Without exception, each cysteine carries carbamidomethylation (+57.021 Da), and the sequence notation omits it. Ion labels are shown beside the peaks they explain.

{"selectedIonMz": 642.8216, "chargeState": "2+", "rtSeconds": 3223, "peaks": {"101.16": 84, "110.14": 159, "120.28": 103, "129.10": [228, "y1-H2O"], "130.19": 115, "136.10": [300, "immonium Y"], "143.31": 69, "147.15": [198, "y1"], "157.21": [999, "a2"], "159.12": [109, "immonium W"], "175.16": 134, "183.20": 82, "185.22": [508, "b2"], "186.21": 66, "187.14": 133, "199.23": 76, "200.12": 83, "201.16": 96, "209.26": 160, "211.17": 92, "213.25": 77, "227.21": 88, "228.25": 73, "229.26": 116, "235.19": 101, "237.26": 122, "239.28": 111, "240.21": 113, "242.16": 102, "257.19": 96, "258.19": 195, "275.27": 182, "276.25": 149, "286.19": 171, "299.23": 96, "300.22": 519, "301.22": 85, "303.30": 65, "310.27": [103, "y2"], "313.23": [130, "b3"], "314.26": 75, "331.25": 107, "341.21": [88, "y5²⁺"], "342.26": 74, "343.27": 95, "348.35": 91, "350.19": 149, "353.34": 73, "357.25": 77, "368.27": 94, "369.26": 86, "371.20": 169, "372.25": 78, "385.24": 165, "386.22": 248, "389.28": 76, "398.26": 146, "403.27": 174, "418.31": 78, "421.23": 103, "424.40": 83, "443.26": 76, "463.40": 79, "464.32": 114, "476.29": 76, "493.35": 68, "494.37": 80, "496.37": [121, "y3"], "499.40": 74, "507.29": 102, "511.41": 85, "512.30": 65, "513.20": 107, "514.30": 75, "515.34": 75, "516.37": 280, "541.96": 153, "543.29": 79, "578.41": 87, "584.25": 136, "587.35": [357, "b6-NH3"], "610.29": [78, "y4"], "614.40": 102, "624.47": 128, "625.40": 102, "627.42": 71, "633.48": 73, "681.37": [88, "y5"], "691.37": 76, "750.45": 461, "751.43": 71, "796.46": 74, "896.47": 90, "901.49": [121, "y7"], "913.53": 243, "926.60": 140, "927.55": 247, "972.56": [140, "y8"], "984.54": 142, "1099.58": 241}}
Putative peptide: ALQAGYANWYK
Conf.: high, 99%
Mods: none; Chemical formula: C61H85N15O16; Monoisotopic mass: 1283.6299 Da; Precursor mass error: -1.0 ppm; Cleavages seen: 8 of 10; Protein's organism: Salmonella phage

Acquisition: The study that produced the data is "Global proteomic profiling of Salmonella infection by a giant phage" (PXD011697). Sample species: Salmonella phage SPN3US. The sample: material: cells; medium: M9CA medium with glucose. The proteins had been digested by trypsin. Which instrument? Orbitrap Fusion Lumos. MS2 resolution: low (0.5 m/z tolerance).